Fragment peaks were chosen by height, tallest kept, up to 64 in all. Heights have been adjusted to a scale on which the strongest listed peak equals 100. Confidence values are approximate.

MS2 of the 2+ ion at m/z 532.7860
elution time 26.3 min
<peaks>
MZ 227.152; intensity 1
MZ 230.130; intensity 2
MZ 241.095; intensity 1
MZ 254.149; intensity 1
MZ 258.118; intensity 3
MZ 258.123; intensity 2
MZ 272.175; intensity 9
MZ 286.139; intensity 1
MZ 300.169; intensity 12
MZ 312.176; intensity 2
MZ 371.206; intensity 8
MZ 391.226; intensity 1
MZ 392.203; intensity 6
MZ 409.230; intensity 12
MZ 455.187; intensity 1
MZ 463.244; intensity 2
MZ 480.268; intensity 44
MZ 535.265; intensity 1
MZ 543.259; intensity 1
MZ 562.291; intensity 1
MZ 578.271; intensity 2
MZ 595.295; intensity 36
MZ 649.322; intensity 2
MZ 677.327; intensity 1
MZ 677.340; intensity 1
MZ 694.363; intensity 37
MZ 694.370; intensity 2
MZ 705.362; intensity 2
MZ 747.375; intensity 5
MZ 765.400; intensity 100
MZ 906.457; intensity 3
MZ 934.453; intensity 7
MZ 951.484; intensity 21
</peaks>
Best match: IWAVDAPHR
Confidence: 0.99
Modifications: none
Elemental formula: C49H73N15O12
Error: +1.1 ppm
Explained intensity: 92%
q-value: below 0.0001
Protein: Ribosomal silencing factor RsfS (rsfS, A0A0H3CCI2)
Residues: 131-139
Order taken from the database: H8-R9
Peak annotations: y2 at 312.176, y3 at 409.230, y4 at 480.268, y5 at 595.295, y6 at 694.363, y7 at 765.400, y8 at 951.484, b2 at 300.169, b3 at 371.206, y3-NH3 at 392.203, y4-NH3 at 463.244, y5-NH3 at 578.271, y6-NH3 at 677.340, y8-NH3 at 934.453, a2 at 272.175, internal WA-CO at 230.130, internal WA at 258.123, internal AVD at 286.139

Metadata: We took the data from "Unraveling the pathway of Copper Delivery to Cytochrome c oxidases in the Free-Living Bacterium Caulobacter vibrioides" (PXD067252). The sample analysed here came from Caulobacter vibrioides NA1000. Recorded for this sample: strain: NA1000; material: whole cells. Proteins were subjected to digestion with trypsin. The instrument was timsTOF Pro.